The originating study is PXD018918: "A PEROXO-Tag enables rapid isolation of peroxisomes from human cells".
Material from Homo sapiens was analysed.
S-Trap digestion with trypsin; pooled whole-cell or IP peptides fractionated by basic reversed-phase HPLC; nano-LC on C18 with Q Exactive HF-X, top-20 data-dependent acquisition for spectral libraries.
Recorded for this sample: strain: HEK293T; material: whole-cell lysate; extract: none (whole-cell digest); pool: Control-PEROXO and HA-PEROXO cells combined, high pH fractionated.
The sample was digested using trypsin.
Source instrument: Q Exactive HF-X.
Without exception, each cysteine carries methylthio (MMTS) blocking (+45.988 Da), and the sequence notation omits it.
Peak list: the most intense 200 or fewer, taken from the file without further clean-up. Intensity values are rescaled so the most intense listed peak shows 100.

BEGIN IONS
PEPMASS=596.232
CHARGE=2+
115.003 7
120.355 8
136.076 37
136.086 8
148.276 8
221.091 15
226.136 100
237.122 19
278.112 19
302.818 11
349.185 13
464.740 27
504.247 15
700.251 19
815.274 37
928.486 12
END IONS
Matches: {"YGGVDGGCFDR": 0.90}
Modifications: only the fixed ones; Matched intensity: 36%; Bonds covered: 4 of 10; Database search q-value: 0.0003; Order taken from the database: Y1-G2, G6-R11
Labelled peaks:
136.076	immonium Y
221.091	b2
278.112	b3
700.251	y6
815.274	y7